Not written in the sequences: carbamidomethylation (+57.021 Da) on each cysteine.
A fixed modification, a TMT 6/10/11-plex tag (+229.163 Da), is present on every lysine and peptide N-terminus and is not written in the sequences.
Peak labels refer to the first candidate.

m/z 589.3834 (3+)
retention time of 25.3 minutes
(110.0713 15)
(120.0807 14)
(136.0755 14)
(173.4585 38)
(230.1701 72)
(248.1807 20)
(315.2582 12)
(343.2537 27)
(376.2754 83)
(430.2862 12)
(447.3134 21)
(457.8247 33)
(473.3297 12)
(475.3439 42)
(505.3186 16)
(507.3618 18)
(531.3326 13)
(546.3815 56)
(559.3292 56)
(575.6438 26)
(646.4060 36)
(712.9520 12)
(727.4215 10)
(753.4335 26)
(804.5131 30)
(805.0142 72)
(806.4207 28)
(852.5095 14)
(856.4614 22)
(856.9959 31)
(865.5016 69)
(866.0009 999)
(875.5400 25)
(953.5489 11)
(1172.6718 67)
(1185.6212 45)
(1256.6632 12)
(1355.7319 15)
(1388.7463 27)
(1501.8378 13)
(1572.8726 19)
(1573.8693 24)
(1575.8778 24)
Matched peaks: {"376.2754": "y1", "230.1701": "tag ion", "475.3439": "y2", "646.4060": "b7++", "457.8247": "b4++", "343.2537": "b1", "753.4335": "y4", "507.3618": "b5++", "852.5095": "y5", "136.0755": "immonium Y", "315.2582": "a1", "953.5489": "y6"}
Proposed sequence: IKLTVYDVK
Posterior probability: 90%
Alternatives: -
Formula: C75[13C]12H147N14[15N]3O20
Explained intensity: 17%
Cleavages seen: 6 of 8
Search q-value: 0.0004
Organism: Homo sapiens
Measured neutral mass: 1765.128 Da

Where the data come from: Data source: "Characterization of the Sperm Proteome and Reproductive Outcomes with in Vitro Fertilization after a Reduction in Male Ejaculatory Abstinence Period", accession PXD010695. The biological source of the sample is Homo sapiens. Sample conditions: material: sperm from semen; clinical group: normal. The proteins were cleaved with trypsin. Spectra were acquired by HCD fragmentation; the instrument was Orbitrap Fusion.